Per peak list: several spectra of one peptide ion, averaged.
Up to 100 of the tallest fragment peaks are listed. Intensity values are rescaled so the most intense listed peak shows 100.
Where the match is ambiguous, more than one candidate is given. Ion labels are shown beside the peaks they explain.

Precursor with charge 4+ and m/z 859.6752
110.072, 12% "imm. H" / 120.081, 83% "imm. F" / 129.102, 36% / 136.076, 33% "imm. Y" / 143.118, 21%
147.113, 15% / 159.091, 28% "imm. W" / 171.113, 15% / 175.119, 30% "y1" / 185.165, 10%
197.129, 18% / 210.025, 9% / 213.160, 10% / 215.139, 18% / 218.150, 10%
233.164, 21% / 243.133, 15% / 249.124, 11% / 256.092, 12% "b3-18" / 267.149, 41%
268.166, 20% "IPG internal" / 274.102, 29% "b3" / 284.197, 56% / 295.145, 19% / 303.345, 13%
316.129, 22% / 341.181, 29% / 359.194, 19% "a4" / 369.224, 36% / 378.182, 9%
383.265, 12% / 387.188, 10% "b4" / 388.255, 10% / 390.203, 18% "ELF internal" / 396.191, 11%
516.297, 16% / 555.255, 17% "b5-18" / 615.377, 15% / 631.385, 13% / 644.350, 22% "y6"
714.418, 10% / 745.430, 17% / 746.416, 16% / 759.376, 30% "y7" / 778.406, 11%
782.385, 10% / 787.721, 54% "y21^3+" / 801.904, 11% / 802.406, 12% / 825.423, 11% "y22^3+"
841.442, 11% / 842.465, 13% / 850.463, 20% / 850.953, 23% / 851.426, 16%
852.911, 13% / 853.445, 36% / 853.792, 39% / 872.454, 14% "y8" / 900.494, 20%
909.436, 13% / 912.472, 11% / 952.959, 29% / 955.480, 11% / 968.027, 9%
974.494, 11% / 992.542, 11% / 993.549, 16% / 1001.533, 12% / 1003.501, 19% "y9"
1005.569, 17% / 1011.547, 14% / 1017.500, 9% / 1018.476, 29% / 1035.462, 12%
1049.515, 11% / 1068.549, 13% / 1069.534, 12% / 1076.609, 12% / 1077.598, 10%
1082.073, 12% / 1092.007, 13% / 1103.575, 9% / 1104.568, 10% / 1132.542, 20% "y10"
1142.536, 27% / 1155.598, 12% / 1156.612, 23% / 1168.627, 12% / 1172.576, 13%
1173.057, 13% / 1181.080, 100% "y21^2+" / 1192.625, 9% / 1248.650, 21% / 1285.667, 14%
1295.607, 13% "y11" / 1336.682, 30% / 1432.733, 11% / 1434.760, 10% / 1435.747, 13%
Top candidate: ESGIWELFIPGAHNGQLYKYEMIDANGNLR
P(correct): 0.90
Elemental formula: C155H231N41O46S
Theoretical neutral mass: 3434.6718 Da
Cleavages seen: 11 of 29
Protein match: 1,4-alpha-glucan branching enzyme GlgB (glgB, P07762)
Position in protein: 171-200

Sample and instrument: Taxonomy: Escherichia coli. Method used for fragmentation: HCD.